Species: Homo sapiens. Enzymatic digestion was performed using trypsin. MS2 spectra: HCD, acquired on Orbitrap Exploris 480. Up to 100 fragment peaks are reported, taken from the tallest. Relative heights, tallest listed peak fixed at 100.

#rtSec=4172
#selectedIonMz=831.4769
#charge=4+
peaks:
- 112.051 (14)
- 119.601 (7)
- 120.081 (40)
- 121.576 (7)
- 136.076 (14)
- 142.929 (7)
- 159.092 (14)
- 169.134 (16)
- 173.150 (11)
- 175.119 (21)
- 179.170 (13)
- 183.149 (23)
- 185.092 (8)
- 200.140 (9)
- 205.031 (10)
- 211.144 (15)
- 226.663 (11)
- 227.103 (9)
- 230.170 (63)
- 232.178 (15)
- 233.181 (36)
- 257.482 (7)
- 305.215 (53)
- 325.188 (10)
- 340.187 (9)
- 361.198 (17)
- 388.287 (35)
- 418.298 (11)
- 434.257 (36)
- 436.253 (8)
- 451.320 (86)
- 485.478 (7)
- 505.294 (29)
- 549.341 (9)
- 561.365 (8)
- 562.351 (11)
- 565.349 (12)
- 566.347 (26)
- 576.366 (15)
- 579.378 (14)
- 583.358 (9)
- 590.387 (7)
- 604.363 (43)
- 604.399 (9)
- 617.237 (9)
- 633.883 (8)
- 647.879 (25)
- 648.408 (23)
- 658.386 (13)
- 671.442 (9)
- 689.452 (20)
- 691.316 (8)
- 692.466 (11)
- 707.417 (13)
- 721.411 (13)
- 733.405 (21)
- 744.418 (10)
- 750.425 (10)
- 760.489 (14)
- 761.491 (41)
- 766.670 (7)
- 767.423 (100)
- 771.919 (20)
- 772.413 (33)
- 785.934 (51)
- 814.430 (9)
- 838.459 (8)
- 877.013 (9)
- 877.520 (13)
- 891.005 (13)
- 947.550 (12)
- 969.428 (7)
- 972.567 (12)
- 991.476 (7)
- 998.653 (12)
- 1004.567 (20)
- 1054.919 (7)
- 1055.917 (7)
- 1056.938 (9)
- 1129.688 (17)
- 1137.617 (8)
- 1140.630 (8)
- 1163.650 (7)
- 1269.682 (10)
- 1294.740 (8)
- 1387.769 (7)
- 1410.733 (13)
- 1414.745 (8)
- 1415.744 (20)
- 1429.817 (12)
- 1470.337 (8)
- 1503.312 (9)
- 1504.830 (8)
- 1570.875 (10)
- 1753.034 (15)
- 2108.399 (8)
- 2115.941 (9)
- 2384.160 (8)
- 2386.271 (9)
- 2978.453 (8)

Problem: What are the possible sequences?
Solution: [+304.2071]-EAVEK[+304.2071]EFEPLLNWMK[+304.2071]DK[+304.2071] 0.99

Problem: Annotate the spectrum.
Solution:
451.32 y(1)
305.22 cleaved tag
785.93 b(8)++
604.36 b(3)
120.08 immonium F
434.26 b(1)
505.29 b(2)
566.35 y(2)
647.88 b(6)++
733.41 b(4)
1004.57 b(12)++
1129.69 y(4)
1753.03 y(9)
576.37 a(3)
159.09 immonium W
877.52 y(9)++ isotope
891.01 b(10)++
721.41 b(7)++
658.39 y(5)++
565.35 y(4)++
1429.82 y(6)
998.65 y(3)
947.55 b(11)++
1570.88 b(8)
750.43 int(WMK[+304.2071])
583.36 b(5)++
877.01 y(9)++
340.19 int(EPL)
1294.74 b(6)
838.46 int(EK[+304.2071]EF)

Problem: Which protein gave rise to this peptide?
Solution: Endoplasmin (HSP90B1, P14625), residues 609 to 625.

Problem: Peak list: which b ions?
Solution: b1, b2, b3, b4, b5, b6, b7, b8, b10, b11 and b12.

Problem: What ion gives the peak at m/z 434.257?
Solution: The m/z 434.257 peak is b(1), meaning the first residue (E), charge 1+.